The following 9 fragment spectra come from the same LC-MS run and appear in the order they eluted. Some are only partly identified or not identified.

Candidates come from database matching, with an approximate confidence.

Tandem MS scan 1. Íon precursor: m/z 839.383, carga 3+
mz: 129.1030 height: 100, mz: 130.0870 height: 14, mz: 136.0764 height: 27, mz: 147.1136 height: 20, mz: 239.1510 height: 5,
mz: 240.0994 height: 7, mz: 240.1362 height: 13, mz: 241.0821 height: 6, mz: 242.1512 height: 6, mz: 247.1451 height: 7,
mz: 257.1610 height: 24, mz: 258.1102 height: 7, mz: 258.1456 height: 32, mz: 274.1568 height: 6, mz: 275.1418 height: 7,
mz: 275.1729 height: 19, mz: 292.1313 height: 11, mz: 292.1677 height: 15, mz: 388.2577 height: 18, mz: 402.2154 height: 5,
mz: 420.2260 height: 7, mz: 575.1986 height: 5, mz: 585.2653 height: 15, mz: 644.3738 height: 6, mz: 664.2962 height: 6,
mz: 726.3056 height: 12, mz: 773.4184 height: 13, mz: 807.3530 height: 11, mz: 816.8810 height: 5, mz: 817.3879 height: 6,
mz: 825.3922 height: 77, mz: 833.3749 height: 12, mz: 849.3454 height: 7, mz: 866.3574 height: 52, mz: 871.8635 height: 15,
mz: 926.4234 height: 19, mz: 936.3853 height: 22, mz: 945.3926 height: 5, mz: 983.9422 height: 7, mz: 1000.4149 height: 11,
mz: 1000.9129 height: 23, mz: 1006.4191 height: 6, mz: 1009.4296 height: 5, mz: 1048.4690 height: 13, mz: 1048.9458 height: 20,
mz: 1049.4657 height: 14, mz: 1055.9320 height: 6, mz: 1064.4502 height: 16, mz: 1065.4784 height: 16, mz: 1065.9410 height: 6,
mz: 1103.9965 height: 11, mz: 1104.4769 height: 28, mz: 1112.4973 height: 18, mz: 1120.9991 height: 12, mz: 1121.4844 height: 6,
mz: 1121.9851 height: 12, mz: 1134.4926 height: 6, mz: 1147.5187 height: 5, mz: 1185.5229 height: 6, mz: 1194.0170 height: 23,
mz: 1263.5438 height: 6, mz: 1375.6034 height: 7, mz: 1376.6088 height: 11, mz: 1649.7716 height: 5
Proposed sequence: KYQEDSDPERSDYEEQQLQK as its M+1 isotope
Confidence: 99%
Runners-up: none close
Matched intensity: 77%
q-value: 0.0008
What each peak is: 129.1030 (y(1)-H2O); 130.0870 (y(1)-NH3); 136.0764 (imm Y); 147.1136 (y(1)); 240.0994 (int QE-H2O); 242.1512 (int QL); 257.1610 (y(2)-H2O); 258.1102 (int QE); 258.1456 (y(2)-NH3); 274.1568 (b(2)-H2O); 275.1418 (b(4)++); 275.1729 (y(2)); 292.1313 (int YQ); 292.1677 (b(2)); 388.2577 (y(3)); 402.2154 (b(3)-H2O); 420.2260 (b(3)); 585.2653 (int PERSD); 644.3738 (y(5)); 664.2962 (b(5)); 773.4184 (y(6)); 807.3530 (b(13)++); 816.8810 (y(13)-NH3++); 817.3879 (y(13)-NH3++ isotope); 825.3922 (y(13)++); 833.3749 (precursor-NH3+++); 866.3574 (b(7)); 871.8635 (b(14)++); 926.4234 (y(15)++); 936.3853 (b(15)++); 945.3926 (b(8)-H2O); 983.9422 (y(16)++); 1000.4149 (b(16)++); 1000.9129 (b(16)++ isotope); 1048.4690 (y(17)++); 1055.9320 (b(17)-NH3++); 1064.4502 (b(17)++); 1112.4973 (y(18)++); 1120.9991 (b(18)++); 1185.5229 (y(19)-NH3++); 1194.0170 (y(19)++); 1649.7716 (y(13))

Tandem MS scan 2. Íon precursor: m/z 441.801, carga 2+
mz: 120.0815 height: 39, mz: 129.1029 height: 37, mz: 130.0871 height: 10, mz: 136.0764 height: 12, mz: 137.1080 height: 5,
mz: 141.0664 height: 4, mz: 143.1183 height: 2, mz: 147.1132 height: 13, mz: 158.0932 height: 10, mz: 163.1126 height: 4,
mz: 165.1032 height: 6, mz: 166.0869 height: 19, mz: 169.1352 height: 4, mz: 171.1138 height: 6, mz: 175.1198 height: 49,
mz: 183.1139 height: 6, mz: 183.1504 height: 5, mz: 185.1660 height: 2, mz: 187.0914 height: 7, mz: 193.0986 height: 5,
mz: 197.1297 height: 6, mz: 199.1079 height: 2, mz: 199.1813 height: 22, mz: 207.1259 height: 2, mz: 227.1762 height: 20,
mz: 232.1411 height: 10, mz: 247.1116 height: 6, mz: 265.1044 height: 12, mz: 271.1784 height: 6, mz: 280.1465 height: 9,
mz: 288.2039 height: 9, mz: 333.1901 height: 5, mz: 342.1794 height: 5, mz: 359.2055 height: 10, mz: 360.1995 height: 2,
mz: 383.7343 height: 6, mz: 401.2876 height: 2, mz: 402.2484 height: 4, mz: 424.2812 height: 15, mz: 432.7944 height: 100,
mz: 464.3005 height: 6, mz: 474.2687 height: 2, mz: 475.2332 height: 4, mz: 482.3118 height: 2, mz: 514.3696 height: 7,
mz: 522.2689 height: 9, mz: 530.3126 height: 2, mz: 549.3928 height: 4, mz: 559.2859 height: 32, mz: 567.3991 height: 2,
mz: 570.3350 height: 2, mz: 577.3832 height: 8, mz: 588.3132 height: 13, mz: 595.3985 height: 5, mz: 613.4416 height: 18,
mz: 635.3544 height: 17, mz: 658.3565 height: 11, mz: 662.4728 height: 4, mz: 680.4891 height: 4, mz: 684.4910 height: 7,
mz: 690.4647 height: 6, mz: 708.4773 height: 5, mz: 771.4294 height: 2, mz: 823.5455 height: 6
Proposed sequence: [Acetyl]-RAVIILR
Confidence: 85%
Runners-up: another sequence or form - 15%
Matched intensity: 35%
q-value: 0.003
What each peak is: 158.0932 (y(1)-NH3); 175.1198 (y(1)); 271.1784 (y(2)-NH3); 288.2039 (y(2)); 401.2876 (y(3)); 432.7944 (precursor-H2O++); 464.3005 (b(4)-H2O); 482.3118 (b(4)); 514.3696 (y(4)); 567.3991 (a(5)); 577.3832 (b(5)-H2O); 595.3985 (b(5)); 613.4416 (y(5)); 690.4647 (b(6)-H2O); 708.4773 (b(6))

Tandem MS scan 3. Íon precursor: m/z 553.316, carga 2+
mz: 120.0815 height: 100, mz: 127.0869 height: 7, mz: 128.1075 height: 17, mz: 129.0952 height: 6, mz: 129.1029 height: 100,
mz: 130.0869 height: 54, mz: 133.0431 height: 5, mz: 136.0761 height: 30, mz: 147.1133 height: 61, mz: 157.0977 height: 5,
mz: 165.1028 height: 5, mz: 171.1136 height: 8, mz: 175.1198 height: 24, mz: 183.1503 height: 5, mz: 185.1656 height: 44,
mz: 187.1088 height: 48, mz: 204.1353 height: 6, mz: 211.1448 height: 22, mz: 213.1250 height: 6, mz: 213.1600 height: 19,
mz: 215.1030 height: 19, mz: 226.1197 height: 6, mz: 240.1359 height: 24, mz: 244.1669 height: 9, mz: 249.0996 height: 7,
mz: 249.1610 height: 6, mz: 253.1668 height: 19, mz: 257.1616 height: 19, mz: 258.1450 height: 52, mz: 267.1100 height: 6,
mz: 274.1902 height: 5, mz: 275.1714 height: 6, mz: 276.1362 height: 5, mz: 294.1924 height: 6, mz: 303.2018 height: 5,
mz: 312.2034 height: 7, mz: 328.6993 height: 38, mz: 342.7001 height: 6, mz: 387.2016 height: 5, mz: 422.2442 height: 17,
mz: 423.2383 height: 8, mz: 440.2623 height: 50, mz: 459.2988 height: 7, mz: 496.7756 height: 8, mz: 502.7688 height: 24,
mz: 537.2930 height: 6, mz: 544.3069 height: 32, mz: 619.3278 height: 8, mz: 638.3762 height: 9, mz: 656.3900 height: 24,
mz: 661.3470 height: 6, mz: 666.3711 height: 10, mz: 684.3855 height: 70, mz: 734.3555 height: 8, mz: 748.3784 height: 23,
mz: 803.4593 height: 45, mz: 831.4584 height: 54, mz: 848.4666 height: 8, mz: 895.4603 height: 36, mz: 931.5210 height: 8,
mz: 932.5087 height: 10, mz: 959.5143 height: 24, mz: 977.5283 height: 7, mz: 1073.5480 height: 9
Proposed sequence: [Acetyl]-LRQPFFQK
Confidence: 70%
Runners-up: another sequence or form - 30%
What each peak is: 120.0815 (imm F); 128.1075 (a(1)); 129.1029 (y(1)-H2O); 130.0869 (y(1)-NH3); 147.1133 (y(1)); 226.1197 (int QP); 257.1616 (y(2)-H2O); 258.1450 (y(2)-NH3); 275.1714 (y(2)); 276.1362 (int FQ); 294.1924 (b(2)-H2O); 312.2034 (b(2)); 342.7001 (b(5)++); 422.2442 (y(3)); 423.2383 (b(3)-NH3); 440.2623 (b(3)); 544.3069 (precursor-H2O++); 656.3900 (a(5)); 666.3711 (y(5)); 684.3855 (b(5)); 803.4593 (a(6)); 831.4584 (b(6)); 931.5210 (a(7)); 959.5143 (b(7))

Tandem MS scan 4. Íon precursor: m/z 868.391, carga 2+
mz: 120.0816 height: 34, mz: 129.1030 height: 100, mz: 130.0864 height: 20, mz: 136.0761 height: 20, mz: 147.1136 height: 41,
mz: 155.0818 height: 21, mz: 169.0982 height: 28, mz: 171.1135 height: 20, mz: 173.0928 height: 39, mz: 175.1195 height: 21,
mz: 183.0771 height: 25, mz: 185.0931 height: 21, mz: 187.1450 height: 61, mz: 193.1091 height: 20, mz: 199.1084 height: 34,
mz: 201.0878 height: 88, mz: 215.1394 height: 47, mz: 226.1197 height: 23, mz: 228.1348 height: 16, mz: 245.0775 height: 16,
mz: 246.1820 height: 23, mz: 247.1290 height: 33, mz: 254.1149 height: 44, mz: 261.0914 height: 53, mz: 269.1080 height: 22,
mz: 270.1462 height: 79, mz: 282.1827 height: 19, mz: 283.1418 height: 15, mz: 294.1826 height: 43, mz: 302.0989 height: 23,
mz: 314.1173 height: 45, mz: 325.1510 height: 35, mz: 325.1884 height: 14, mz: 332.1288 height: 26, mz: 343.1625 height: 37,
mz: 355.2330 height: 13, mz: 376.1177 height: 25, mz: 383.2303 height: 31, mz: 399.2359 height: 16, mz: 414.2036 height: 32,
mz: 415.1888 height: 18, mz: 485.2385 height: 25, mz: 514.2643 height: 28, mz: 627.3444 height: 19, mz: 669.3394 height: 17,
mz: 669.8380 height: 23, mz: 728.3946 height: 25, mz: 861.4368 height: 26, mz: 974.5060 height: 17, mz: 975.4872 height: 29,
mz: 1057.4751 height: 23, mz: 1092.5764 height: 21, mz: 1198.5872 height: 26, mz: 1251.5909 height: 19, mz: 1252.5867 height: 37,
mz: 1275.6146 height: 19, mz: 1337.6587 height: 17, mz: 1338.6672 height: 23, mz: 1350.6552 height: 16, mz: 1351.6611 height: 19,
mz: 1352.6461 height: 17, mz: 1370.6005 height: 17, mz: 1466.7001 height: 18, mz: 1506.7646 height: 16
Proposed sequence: EAMEDGEIDGNKVTLD
Confidence: 85%
Runners-up: another sequence or form - 15%
Matched intensity: 20%
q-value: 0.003
Termini: one end was not made by the enzyme
What each peak is: 173.0928 (a(2)); 183.0771 (b(2)-H2O); 201.0878 (b(2)); 247.1290 (y(2)); 314.1173 (b(3)-H2O); 332.1288 (b(3)); 728.3946 (y(7)-H2O); 861.4368 (y(8)); 974.5060 (y(9)); 1275.6146 (y(12)); 1370.6005 (b(13)-H2O)

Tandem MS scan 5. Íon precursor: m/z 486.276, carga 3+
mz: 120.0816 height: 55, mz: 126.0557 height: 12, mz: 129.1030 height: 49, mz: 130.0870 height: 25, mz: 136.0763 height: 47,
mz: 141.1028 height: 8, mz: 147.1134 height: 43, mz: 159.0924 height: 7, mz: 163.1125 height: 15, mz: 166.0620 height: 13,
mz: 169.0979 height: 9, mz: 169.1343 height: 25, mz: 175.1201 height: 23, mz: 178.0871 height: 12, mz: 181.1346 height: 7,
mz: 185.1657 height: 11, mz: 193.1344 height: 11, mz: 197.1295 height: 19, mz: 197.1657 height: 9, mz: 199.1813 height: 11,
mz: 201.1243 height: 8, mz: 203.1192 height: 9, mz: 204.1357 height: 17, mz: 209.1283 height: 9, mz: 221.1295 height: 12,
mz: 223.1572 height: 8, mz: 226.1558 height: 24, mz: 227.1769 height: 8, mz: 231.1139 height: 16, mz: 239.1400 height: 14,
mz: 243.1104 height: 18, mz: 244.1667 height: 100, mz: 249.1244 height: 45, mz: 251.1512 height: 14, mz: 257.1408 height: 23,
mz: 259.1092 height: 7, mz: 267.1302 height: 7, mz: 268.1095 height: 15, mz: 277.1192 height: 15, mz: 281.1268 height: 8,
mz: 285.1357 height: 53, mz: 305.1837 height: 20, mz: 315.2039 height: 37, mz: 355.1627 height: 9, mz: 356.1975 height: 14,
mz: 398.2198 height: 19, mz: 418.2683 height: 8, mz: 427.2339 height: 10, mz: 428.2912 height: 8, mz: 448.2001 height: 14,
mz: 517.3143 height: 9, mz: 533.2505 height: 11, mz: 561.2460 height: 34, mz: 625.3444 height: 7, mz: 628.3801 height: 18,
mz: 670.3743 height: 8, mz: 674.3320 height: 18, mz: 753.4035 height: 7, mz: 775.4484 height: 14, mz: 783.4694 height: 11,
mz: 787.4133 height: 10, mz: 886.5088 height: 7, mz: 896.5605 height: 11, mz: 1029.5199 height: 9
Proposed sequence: [Acetyl]-AYFHLLNQIAPK
Confidence: 85%
Runners-up: another sequence or form - 15%
Matched intensity: 67%
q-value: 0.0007
What each peak is: 120.0816 (imm F); 129.1030 (y(1)-H2O); 130.0870 (y(1)-NH3); 136.0763 (imm Y); 141.1028 (int AP-CO); 147.1134 (y(1)); 169.0979 (int AP); 199.1813 (int LL-CO); 223.1572 (int HL-CO); 226.1558 (y(2)-H2O); 227.1769 (int LL); 243.1104 (int NQ); 244.1667 (y(2)); 249.1244 (a(2)); 251.1512 (int HL); 257.1408 (int FH-CO); 259.1092 (b(2)-H2O); 277.1192 (b(2)); 281.1268 (b(4)++); 285.1357 (int FH); 315.2039 (y(3)); 398.2198 (int FHL); 427.2339 (int NQIA); 428.2912 (y(4)); 448.2001 (int YFH); 517.3143 (y(9)++); 533.2505 (a(4)); 561.2460 (b(4)); 674.3320 (b(5)); 783.4694 (y(7)); 787.4133 (b(6)); 896.5605 (y(8)); 1029.5199 (b(8))

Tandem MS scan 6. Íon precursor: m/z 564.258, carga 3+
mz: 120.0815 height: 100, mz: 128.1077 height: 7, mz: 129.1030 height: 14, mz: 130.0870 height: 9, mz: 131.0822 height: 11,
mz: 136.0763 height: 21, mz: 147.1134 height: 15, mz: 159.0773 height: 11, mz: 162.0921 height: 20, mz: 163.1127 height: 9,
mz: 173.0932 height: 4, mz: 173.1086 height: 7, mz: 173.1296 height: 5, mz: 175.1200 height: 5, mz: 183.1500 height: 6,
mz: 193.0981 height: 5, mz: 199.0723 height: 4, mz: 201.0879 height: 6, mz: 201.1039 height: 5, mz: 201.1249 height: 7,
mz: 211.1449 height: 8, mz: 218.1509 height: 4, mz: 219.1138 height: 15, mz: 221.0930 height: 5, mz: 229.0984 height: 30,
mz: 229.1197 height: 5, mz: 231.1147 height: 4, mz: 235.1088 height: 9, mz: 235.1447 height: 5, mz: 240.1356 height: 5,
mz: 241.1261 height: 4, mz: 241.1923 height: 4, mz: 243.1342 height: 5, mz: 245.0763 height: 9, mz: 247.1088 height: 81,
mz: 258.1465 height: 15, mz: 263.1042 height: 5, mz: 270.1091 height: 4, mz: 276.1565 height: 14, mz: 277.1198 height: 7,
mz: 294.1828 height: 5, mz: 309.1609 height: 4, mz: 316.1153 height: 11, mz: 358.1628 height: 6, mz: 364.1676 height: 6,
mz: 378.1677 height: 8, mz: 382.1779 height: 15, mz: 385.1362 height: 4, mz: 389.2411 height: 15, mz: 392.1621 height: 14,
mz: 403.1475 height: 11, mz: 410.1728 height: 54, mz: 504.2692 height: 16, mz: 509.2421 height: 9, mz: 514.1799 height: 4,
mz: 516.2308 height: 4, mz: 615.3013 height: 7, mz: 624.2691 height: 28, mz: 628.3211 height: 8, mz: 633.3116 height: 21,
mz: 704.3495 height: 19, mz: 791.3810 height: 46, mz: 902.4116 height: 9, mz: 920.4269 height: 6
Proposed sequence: [Acetyl]-FGYVDFESAEDLEK
Confidence: 90%
Runners-up: none close
Matched intensity: 86%
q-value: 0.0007
What each peak is: 120.0815 (imm F); 129.1030 (y(1)-H2O); 130.0870 (y(1)-NH3); 131.0822 (int SA-CO); 136.0763 (imm Y); 147.1134 (y(1)); 159.0773 (int SA); 162.0921 (a(1)); 173.0932 (int AE-CO); 193.0981 (int GY-CO); 201.0879 (int AE); 201.1249 (int DL-CO); 219.1138 (a(2)); 221.0930 (int GY); 229.0984 (b(2)-H2O); 229.1197 (int DL); 235.1088 (int DF-CO); 243.1342 (int LE); 245.0763 (int ED); 247.1088 (b(2)); 258.1465 (y(2)-H2O); 263.1042 (int DF); 276.1565 (y(2)); 277.1198 (int FE); 316.1153 (int AED); 358.1628 (int EDL); 378.1677 (int YVD); 382.1779 (a(3)); 389.2411 (y(3)); 392.1621 (b(3)-H2O); 403.1475 (int SAED); 410.1728 (b(3)); 504.2692 (y(4)); 509.2421 (b(4)); 615.3013 (y(5)-H2O); 624.2691 (b(5)); 633.3116 (y(5)); 704.3495 (y(6)); 791.3810 (y(7)); 902.4116 (y(8)-H2O); 920.4269 (y(8))

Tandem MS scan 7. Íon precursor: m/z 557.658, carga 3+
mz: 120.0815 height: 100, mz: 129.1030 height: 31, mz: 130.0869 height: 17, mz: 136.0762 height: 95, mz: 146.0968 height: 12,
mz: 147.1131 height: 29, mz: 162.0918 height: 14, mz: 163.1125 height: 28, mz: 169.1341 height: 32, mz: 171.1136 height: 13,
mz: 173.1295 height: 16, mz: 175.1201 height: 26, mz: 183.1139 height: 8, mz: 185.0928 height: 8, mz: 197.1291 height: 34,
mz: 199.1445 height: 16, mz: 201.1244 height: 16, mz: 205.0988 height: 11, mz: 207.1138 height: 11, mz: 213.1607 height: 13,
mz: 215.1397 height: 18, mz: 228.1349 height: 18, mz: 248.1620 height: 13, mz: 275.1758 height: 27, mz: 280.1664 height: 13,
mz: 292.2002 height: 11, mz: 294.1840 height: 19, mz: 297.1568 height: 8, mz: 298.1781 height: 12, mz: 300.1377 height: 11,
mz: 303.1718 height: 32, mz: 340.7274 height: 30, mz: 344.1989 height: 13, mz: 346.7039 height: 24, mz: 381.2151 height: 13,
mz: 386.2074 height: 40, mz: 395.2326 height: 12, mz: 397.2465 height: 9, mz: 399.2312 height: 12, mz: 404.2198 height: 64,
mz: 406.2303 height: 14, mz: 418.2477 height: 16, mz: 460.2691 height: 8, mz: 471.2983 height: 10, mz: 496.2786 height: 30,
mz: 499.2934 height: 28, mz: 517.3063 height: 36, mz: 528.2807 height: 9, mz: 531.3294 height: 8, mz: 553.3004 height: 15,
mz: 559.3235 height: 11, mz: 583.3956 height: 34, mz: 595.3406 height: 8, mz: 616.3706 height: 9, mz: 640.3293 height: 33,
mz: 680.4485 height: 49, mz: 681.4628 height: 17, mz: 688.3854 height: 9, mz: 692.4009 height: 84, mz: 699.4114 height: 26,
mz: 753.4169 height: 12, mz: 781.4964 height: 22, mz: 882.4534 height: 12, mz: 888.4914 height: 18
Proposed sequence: [Delta:H(2)C(2)]-LYTLVTYVPVTTFK
Confidence: 90%
Runners-up: none close
Matched intensity: 60%
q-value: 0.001
What each peak is: 120.0815 (imm F); 129.1030 (y(1)-H2O); 130.0869 (y(1)-NH3); 136.0762 (imm Y); 147.1131 (y(1)); 169.1341 (int VP-CO); 173.1295 (int VT-CO); 183.1139 (int VT-H2O); 197.1291 (int VP); 201.1244 (int VT); 213.1607 (int LV); 215.1397 (int TL); 275.1758 (a(2)); 294.1840 (y(2)); 298.1781 (y(5)++); 303.1718 (b(2)); 346.7039 (y(6)++); 386.2074 (b(3)-H2O); 395.2326 (y(3)); 397.2465 (int VPVT); 404.2198 (b(3)); 496.2786 (y(4)); 499.2934 (b(4)-H2O); 517.3063 (b(4)); 595.3406 (y(5)); 616.3706 (b(5)); 692.4009 (y(6)); 699.4114 (b(6)-H2O)

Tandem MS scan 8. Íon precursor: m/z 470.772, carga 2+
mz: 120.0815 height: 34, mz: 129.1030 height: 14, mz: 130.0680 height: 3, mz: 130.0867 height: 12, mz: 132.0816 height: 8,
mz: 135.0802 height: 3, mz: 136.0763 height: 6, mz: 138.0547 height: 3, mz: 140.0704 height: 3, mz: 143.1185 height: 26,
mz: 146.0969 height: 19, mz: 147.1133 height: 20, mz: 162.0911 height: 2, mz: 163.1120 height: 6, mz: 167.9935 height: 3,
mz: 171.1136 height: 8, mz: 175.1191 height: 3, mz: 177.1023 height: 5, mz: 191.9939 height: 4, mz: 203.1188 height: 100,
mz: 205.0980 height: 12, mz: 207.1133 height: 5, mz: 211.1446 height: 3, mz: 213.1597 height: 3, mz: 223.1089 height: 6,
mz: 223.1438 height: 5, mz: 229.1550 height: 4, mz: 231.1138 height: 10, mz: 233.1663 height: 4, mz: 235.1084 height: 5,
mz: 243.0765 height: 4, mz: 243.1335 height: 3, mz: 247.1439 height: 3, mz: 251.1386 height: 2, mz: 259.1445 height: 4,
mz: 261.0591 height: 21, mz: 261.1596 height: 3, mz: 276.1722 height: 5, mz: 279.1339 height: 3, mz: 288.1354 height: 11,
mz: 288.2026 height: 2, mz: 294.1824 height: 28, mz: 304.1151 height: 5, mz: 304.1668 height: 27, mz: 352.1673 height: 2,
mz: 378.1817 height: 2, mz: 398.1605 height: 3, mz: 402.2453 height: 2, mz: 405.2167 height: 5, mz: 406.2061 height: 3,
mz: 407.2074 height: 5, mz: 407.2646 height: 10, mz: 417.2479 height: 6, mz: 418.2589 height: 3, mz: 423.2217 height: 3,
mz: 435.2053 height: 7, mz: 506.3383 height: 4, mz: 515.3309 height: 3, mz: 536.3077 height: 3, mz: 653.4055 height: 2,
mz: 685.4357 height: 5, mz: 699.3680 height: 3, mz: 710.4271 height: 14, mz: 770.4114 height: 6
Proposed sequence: [Delta:H(2)C(2)]-GFGFVLFK
Confidence: 85%
Runners-up: another sequence or form - 15%
Matched intensity: 61%
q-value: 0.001
What each peak is: 120.0815 (imm F); 129.1030 (y(1)-H2O); 130.0867 (y(1)-NH3); 147.1133 (y(1)); 177.1023 (int FG-CO); 203.1188 (a(2)); 205.0980 (int FG); 213.1597 (int VL); 231.1138 (b(2)); 233.1663 (int LF-CO); 247.1439 (int FV); 261.1596 (int LF); 276.1722 (y(2)-H2O); 288.1354 (b(3)); 294.1824 (y(2)); 304.1668 (int GFV); 352.1673 (int FGF); 407.2074 (a(4)); 407.2646 (y(3)); 435.2053 (b(4)); 506.3383 (y(4)); 653.4055 (y(5)); 710.4271 (y(6))

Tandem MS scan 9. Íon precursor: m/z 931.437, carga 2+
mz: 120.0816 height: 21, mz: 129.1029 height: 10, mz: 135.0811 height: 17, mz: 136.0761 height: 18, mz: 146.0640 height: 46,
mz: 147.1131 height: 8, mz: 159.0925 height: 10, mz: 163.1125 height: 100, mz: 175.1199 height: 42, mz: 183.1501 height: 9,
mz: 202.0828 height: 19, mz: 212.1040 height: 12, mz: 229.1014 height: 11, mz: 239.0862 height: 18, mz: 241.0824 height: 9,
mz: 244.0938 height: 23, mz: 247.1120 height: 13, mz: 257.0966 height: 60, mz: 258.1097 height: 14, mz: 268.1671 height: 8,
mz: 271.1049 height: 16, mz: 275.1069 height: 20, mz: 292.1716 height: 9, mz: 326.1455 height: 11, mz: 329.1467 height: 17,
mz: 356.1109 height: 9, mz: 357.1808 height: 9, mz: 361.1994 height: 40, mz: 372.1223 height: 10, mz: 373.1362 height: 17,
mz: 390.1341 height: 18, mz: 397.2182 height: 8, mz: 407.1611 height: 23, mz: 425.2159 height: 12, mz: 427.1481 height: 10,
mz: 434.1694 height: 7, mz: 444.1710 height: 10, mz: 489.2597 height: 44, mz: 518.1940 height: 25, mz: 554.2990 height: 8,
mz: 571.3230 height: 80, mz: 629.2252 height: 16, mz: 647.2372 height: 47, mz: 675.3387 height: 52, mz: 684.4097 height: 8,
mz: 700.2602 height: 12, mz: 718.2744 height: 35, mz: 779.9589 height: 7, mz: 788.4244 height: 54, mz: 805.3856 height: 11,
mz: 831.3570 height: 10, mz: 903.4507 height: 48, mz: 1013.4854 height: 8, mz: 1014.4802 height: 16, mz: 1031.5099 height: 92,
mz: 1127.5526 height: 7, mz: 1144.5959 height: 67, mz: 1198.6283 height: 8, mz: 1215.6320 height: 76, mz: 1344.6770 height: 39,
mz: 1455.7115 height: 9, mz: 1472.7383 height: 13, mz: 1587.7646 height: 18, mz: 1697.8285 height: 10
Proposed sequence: [Delta:H(2)C(2)]-M[Oxidation]TDQEAIQDLWQWR
Confidence: 70%
Runners-up: another sequence or form - 30%
What each peak is: 146.0640 (a(1)); 159.0925 (imm W); 175.1199 (y(1)); 244.0938 (int DQ); 247.1120 (a(2)); 257.0966 (b(2)-H2O); 258.1097 (int QE); 275.1069 (b(2)); 329.1467 (int QEA); 357.1808 (int IQD); 361.1994 (y(2)); 372.1223 (b(3)-H2O); 373.1362 (int DQE); 390.1341 (b(3)); 444.1710 (int DQEA); 489.2597 (y(3)); 518.1940 (b(4)); 629.2252 (b(5)-H2O); 647.2372 (b(5)); 675.3387 (y(4)); 700.2602 (b(6)-H2O); 718.2744 (b(6)); 788.4244 (y(5)); 831.3570 (b(7)); 903.4507 (y(6)); 1014.4802 (y(7)-NH3); 1031.5099 (y(7)); 1144.5959 (y(8)); 1215.6320 (y(9)); 1344.6770 (y(10)); 1455.7115 (y(11)-NH3); 1472.7383 (y(11)); 1587.7646 (y(12))

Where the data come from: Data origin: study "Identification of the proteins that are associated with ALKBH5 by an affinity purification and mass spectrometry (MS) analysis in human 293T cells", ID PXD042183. Source species: Homo sapiens. Nuclear extracts of HA-ALKBH5 293T cells immunoprecipitated with anti-HA antibody and protein A/G beads, run briefly into SDS gel, single gel slice excised, digested, analysed on Q Exactive. Recorded for this sample: strain: HEK293T; material: nuclear extract; genotype: overexpression of HA-tagged ALKBH5; treatment: anti-HA affinity purification (bait HA-ALKBH5); medium: DMEM with 10% fetal bovine serum; extract: anti-HA immunoprecipitate, in-gel. Protein cleavage by trypsin. The measurements used Q Exactive as the mass spectrometer and HCD for fragmentation.